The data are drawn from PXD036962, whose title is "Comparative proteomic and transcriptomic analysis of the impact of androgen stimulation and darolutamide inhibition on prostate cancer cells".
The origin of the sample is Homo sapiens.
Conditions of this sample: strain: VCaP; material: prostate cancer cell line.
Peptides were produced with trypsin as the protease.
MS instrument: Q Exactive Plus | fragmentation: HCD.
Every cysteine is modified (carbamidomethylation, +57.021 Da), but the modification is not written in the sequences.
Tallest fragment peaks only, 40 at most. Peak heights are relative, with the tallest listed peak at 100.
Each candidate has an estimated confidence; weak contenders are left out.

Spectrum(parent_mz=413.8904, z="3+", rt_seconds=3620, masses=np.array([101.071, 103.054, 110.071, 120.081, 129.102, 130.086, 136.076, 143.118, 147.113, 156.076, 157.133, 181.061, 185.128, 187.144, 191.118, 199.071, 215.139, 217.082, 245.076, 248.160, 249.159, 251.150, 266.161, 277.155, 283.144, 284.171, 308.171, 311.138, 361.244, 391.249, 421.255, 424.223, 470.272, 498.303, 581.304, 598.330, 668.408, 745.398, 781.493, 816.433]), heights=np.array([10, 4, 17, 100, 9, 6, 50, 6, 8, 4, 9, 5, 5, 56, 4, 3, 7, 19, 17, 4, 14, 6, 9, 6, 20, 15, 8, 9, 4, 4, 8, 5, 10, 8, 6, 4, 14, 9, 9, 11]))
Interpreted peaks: y1 +K (147.113); y2 +H (284.171); y4 +SV (470.272); y5 +Q (598.330); y6 +F (745.398); y7 +A (816.433); b2 +FY (311.138); b3 +L (424.223); y1-H2O (129.102); y1-NH3 (130.086); y2-H2O (266.161); y5-NH3 (581.304); a2 (283.144); int(LA-CO) (157.133); int(LA) (185.128); int(YL-CO) (249.159); int(YL) (277.155); imm(Q) (101.071); imm(H) (110.071); imm(F) (120.081); imm(Y) (136.076)
Sequence: FYLAFQSVHK, 0.99
Modified residues: none; Elemental formula: C61H86N14O14; Monoisotopic mass: 1238.6448 Da; Error: +3.7 ppm; Share of listed intensity explained: 64%; Bond coverage: 7 of 9; Source protein: WASH complex subunit 5 (WASHC5, Q12768); Measured neutral mass: 1238.649 Da
Another precursor seems to contribute: TLDELGIHLTK, charge 3, m/z 413.90; its peaks: b2 (215.139); y2 (248.160); y3 (361.244); y4 (498.303); y6 (668.408); y7 (781.493)